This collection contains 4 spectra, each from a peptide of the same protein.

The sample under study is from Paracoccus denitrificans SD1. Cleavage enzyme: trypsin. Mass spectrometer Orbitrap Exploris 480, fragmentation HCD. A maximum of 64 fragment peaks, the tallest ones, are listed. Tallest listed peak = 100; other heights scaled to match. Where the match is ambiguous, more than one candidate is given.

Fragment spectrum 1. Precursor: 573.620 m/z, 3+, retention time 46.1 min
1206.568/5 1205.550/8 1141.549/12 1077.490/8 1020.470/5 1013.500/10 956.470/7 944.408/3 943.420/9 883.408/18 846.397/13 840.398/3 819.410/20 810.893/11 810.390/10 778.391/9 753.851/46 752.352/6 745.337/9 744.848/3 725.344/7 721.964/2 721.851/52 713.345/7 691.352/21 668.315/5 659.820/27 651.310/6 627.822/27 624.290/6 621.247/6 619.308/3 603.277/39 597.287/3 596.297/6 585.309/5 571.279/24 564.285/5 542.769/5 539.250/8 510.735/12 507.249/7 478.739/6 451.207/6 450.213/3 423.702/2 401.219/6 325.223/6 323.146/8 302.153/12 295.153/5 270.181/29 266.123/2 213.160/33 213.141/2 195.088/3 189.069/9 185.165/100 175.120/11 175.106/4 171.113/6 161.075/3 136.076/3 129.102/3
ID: VLGMIGAGHQSAFQM[Oxidation]R [99%]
Identified fragments:
a2+: 185.165
y14-CH4SO++: 721.851
y14++: 753.851
y11++: 603.277
b2+: 213.160
b3+: 270.181
y12++: 659.820
y12-CH4SO++: 627.822
y11-CH4SO++: 571.279
y6-CH4SO+: 691.352
y7-CH4SO+: 819.410
y7+: 883.408
internal LGM: 302.153
y11-CH4SO+: 1141.549
y8++: 510.735
y15++ M+1: 810.893
y1+: 175.120
y15++: 810.390
internal GM: 189.069
y14-NH3++: 745.337
y15-CH4SO++: 778.391
y9+: 1077.490
y9++: 539.250
internal GHQ: 323.146
y11+: 1205.550
y13++: 725.344
y8-CH4SO+: 956.470
y9-CH4SO++: 507.249
y8-CH4SO++: 478.739
y12-NH3++: 651.310
internal LG: 171.113
b4+: 401.219
y8+: 1020.470
y5+: 668.315
y14-H2O++: 744.848
y3+: 450.213
internal GH: 195.088
y4+: 597.287
internal GM-CO: 161.075
internal HQ: 266.123

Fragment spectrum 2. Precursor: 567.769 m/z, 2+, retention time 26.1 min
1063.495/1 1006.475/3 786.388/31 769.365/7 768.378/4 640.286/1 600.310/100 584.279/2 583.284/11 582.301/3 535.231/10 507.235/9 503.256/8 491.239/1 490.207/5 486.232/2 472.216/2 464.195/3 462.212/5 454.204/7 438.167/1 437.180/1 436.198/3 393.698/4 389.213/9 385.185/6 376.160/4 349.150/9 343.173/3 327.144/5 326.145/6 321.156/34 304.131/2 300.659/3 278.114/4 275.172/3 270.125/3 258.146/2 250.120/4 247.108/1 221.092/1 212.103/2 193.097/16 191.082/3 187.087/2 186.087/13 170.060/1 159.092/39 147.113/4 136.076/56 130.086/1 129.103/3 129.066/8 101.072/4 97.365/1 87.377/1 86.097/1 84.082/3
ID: AGGYWPNNQK [99%]
Identified fragments:
y5+: 600.310
immonium Y: 136.076
immonium W: 159.092
a4+: 321.156
y6+: 786.388
internal GY-CO: 193.097
b3+: 186.087
y5-NH3+: 583.284
b5+: 535.231
b4+: 349.150
a5+: 507.235
y3+: 389.213
y4+: 503.256
b2+: 129.066
internal PNNQ: 454.204
y6-NH3+: 769.365
y6-NH3++: 385.185
internal PNN: 326.145
a2+: 101.072
y6++: 393.698
y1+: 147.113
internal GGY: 278.114
y1-H2O+: 129.103
y2+: 275.172
y8+: 1006.475
y5++: 300.659
internal GGYW: 464.195
immonium K-NH3: 84.082
y2-NH3+: 258.146
y4-NH3+: 486.232
internal PN: 212.103
internal GY: 221.092
y9+: 1063.495
y1-NH3+: 130.086

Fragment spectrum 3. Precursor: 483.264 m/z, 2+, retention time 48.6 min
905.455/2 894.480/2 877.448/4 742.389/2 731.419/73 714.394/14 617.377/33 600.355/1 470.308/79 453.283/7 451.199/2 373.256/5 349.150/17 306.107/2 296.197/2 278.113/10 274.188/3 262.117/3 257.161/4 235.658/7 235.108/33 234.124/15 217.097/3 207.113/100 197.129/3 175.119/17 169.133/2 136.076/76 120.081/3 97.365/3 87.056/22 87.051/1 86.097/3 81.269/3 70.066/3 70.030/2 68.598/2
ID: AYNFPVVR [99%]
Identified fragments:
a2+: 207.113
y4+: 470.308
immonium Y: 136.076
y6+: 731.419
b2+: 235.108
y5+: 617.377
immonium N: 87.056
b3+: 349.150
y1+: 175.119
internal NF-CO: 234.124
y6-NH3+: 714.394
internal YN: 278.113
y4-NH3+: 453.283
y4++: 235.658
y3+: 373.256
y7-NH3+: 877.448
y2-NH3+: 257.161
internal NF: 262.117
internal PV: 197.129
immonium F: 120.081
y2+: 274.188
immonium P: 70.066
b2-H2O+: 217.097
internal PVV: 296.197
internal PV-CO: 169.133
y7+: 894.480
y5-NH3+: 600.355

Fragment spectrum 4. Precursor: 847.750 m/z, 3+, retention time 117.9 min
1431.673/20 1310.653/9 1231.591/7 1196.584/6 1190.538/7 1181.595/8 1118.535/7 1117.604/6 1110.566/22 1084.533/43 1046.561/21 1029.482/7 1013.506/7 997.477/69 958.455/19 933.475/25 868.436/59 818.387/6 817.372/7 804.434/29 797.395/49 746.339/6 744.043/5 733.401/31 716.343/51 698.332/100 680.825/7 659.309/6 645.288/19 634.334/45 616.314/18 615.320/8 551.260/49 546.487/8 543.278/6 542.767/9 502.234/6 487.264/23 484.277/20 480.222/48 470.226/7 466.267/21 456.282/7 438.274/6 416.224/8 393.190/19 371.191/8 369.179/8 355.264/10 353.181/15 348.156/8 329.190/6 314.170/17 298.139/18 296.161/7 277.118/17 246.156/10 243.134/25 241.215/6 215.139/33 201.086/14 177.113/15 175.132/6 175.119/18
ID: EIAGLMTPEAAFEAIEAVFASM[Oxidation]AR [99%]
Identified fragments:
y6+: 698.332
y9+: 997.477
y8+: 868.436
y7+: 797.395
y5+: 551.260
y4+: 480.222
y6-CH4SO+: 634.334
b11+: 1084.533
a2+: 215.139
y7-CH4SO+: 733.401
y8-CH4SO+: 804.434
b2+: 243.134
y9-CH4SO+: 933.475
y5-CH4SO+: 487.264
y10+: 1110.566
b5-H2O+: 466.267
y10-CH4SO+: 1046.561
b5+: 484.277
b14+: 1431.673
y3+: 393.190
internal PEAAFE: 645.288
y1+: 175.119
internal PEA: 298.139
internal FE: 277.118
b3+: 314.170
b4-H2O+: 353.181
internal EA: 201.086
y2+: 246.156
y12+: 1310.653
y11+: 1181.595
internal PEAA: 369.179
y4-CH4SO+: 416.224
b4+: 371.191
internal AFE: 348.156
b6+: 615.320
y19++: 1029.482
a5+: 456.282
b3-H2O+: 296.161
b12+: 1231.591
b10+: 1013.506
y11-CH4SO+: 1117.604

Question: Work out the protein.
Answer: Iminosuccinate reductase (bhcD, A1B8Z0).

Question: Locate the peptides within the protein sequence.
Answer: EIAGLMTPEAAFEAIEAVFASMAR (8-31), AYNFPVVR (34-41), AGGYWPNNQK (68-77), VLGMIGAGHQSAFQMR (129-144).

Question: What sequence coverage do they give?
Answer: Out of 320 residues, 58; that is 18%.